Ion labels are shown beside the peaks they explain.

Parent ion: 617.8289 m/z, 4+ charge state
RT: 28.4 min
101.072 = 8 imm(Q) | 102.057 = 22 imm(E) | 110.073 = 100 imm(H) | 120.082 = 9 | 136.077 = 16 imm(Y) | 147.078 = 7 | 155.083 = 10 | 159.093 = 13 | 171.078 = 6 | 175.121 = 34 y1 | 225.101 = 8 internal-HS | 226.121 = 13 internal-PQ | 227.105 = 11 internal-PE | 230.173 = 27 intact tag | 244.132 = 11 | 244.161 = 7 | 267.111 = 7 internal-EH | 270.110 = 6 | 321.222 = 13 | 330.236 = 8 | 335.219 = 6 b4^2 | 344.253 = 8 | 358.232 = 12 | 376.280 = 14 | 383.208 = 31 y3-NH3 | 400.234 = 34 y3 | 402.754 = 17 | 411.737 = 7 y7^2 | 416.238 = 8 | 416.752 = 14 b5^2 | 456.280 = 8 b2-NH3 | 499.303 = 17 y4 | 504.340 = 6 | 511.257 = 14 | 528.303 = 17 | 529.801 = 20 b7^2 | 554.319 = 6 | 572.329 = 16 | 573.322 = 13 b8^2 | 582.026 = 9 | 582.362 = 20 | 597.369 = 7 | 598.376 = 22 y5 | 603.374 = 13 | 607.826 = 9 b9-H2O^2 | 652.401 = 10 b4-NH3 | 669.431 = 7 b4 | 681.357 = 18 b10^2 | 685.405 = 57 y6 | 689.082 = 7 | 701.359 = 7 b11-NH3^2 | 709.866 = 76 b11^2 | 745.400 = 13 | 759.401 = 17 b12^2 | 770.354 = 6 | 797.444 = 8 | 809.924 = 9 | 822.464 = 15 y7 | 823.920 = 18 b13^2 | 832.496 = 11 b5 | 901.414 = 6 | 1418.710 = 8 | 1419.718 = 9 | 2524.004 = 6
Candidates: {"(tmt)-RSPVYPESSEGVEHSVVPQR": "99%"}
Modifications: a TMT 6/10/11-plex tag on the N-terminus; Chemical formula: C104[13C]4H171N30[15N]O35; Error: +8.4 ppm; Intensity explained: 67%; Bonds covered: 13 of 19

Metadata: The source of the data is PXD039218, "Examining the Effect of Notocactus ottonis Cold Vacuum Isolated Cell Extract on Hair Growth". Conditions of this sample: organism: Mus musculus; material: skin; treatment: vehicle (propylene glycol, ethanol, water); time: 1 week; fraction: 4. Proteins were subjected to digestion with trypsin. The spectra come from Q Exactive, and fragmentation was by HCD.